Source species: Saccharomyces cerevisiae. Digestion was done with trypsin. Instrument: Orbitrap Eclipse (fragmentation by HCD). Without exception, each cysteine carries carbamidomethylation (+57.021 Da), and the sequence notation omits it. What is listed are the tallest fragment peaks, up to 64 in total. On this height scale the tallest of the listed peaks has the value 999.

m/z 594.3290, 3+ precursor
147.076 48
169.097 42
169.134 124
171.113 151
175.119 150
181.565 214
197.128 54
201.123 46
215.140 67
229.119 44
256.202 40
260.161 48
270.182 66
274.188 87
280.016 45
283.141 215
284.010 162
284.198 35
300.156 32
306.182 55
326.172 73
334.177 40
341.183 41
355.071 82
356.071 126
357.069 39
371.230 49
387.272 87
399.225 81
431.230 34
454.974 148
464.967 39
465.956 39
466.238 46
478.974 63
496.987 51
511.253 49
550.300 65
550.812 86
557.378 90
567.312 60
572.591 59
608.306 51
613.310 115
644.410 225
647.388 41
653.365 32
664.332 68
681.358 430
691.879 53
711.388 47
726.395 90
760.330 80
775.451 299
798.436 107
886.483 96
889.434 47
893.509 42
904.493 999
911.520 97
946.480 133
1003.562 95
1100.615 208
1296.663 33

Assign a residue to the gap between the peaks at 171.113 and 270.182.
The residue matching the gap of 99.069 is valine (V), residue mass 99.068.

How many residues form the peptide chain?
Length: 16 residues.

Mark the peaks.
y1 +R (175.119), y2 +V (274.188), y3 +L (387.272), y4 +K(+42.01) (557.378), y5 +S (644.410), y6 +M (775.451), y7 +E (904.493), y8 +V (1003.562), y9 +P (1100.615), y9²⁺ (550.812), y12²⁺ +PAN (691.879), b2 +VA (171.113), b3 +V (270.182), b4 +E (399.225), b6 +PA (567.312), b7 +N (681.358), y7-H2O (886.483), b7-NH3 (664.332), a4 (371.230), a7 (653.365), internal-PA (169.097), internal-PV-CO (169.134), internal-PV (197.128), internal-VE-CO (201.123), internal-VE (229.119), internal-K(+42.01)L-CO (256.202), internal-PAN (283.141), internal-K(+42.01)L (284.198), internal-AVE (300.156), internal-VEP (326.172), internal-PANPVE (608.306)

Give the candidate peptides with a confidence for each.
{"VAVEPANPVEMSK(+42.01)LVR": "99%"}

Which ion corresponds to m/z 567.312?
m/z 567.312 = b6; the first 6 residues (VAVEPA), charge 1+.